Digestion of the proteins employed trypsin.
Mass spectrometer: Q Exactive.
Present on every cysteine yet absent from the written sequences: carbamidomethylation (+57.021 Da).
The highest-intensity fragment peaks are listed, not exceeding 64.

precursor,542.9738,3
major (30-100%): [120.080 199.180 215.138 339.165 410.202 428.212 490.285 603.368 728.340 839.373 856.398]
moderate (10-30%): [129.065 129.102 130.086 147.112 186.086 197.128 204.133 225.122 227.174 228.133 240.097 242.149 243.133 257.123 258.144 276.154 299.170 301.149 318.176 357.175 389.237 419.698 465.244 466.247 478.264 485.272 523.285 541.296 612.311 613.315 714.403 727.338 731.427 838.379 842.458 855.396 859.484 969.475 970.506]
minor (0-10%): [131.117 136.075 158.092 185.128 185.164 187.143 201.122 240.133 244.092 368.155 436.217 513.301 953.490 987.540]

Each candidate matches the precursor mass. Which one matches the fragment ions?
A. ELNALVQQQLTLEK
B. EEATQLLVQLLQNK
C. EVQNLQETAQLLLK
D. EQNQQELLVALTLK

Option A, ELNALVQQQLTLEK. The b and y ions that match come to 12 for A, 1 for B, 3 for C and 1 for D.

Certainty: 99%
Matched peaks: 129.102 y_1-18 | 130.086 y_1-17 | 147.112 y_1 | 158.092 internal NA-28 | 185.128 internal AL | 186.086 internal NA | 215.138 a_2 | 225.122 b_2-18 | 228.133 internal LN | 242.149 internal QL | 243.133 b_2 | 257.123 internal QQ | 258.144 y_2-18 | 276.154 y_2 | 299.170 internal LNA | 339.165 b_3-18 | 357.175 b_3 | 389.237 y_3 | 410.202 b_4-18 | 428.212 b_4 | 485.272 y_8-18(2+) | 490.285 y_4 | 513.301 a_5 | 523.285 b_5-18 | 541.296 b_5 | 603.368 y_5 | 714.403 y_6-17 | 731.427 y_6 | 842.458 y_7-17 | 859.484 y_7 | 987.540 y_8